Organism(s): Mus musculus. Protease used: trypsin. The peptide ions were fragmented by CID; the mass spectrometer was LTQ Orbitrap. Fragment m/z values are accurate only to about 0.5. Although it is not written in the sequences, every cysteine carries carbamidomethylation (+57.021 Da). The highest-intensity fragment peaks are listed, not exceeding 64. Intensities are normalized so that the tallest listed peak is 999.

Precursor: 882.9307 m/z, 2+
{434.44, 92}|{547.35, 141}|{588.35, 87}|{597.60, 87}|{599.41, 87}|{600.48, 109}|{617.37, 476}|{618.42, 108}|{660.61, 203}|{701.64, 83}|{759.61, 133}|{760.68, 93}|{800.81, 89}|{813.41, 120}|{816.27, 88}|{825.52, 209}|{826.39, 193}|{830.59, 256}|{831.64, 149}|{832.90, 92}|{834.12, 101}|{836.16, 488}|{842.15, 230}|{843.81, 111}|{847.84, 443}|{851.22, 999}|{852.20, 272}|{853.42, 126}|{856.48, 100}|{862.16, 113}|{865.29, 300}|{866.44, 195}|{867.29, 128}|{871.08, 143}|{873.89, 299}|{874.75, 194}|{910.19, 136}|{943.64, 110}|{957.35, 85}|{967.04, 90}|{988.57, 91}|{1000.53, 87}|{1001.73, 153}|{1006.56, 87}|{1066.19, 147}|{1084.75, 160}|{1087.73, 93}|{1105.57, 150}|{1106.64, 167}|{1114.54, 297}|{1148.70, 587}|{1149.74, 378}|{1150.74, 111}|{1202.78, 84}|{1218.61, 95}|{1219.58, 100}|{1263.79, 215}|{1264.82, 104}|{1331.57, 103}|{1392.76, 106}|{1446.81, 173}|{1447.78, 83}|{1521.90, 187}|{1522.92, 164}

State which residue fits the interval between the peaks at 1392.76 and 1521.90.
Observed 129.14, residue mass 129.04, matched to glutamate (E).

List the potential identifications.
1) DKEEDM[+15.9949]LEVLLDATK (0.99)

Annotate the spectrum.
434.44 -> y4, 547.35 -> y5, 599.41 -> b5-H2O, 617.37 -> b5, 618.42 -> b5 13C, 660.61 -> y6, 759.61 -> y7, 825.52 -> y14++, 988.57 -> b8-H2O, 1001.73 -> y9, 1006.56 -> b8, 1105.57 -> b9, 1148.70 -> y10, 1149.74 -> y10 13C, 1218.61 -> b10, 1263.79 -> y11, 1264.82 -> y11 13C, 1392.76 -> y12, 1446.81 -> b12, 1447.78 -> b12 13C, 1521.90 -> y13, 1522.92 -> y13 13C

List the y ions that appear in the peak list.
y4, y5, y6, y7, y9, y10, y11, y12, y13 and y14.

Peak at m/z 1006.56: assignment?
The identity of the m/z 1006.56 peak is b8: the first 8 residues (DKEEDMLE), charge 1+.

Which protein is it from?
Tenascin-R (Tnr, Q8BYI9), residues 812 to 826.

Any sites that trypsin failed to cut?
The enzyme failed to cut after K2, giving a count of 1.